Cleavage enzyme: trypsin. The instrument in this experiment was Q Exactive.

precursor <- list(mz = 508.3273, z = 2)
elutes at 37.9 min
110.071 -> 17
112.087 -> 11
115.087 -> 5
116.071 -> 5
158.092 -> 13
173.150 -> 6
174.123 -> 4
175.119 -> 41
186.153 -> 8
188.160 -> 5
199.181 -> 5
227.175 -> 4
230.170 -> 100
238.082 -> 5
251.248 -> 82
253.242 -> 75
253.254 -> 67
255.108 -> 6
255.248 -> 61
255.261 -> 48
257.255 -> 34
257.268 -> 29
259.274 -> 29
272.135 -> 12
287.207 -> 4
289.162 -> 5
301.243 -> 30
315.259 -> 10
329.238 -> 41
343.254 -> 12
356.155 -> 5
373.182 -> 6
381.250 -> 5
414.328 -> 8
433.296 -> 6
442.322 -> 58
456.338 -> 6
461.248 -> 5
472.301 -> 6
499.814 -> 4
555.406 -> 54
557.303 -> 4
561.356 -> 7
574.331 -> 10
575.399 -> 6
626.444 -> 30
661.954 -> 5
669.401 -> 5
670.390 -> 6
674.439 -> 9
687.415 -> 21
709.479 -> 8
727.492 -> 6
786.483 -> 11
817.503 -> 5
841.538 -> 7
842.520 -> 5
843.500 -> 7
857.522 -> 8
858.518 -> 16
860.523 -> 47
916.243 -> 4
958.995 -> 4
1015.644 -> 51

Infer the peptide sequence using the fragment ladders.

The precursor has m/z 508.3273 and charge 2+, which gives a neutral mass of 1014.640 Da.

y series, reading in from the C-terminus, initial value water plus a proton (19.018):
y1 175.119: +156.101 = R
y2 289.162: +114.043 = N
y4 461.248: +172.086 = a gap consistent with A + T
y5 574.331: +113.083 = L/I
y6 687.415: +113.084 = L/I
Last y -> MH+ (whole peptide): 328.23 = V with the terminal +229.16

b series read N-terminus first; origin at a proton (1.007):
b1 329.238: +328.231 = V with the terminal +229.16
b2 442.322: +113.084 = L/I
b3 555.406: +113.084 = L/I
b4 626.444: +71.038 = A
b5 727.492: +101.048 = T
b6 841.538: +114.046 = N
End of the b ladder to MH+ - H2O: 156.10 = R

Match: (tmt)-VILATNR, calculated mass 1014.639 Da. The masses do not tell L from I, so that choice is not read from the ladders.

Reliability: near certain
Matched peaks: imm. R-NH3 112.087 | y1-NH3 158.092 | y1 175.119 | whole tag 230.170 | y2-NH3 272.135 | y2 289.162 | a1 301.243 | b1 329.238 | y3-NH3 373.182 | a2 414.328 | b2 442.322 | y4 461.248 | precursor-NH3(2+) 499.814 | b3 555.406 | y5-NH3 557.303 | y5 574.331 | b4 626.444 | y6-H2O 669.401 | y6-NH3 670.390 | y6 687.415 | b5-H2O 709.479 | b5 727.492 | b6 841.538 | precursor 1015.644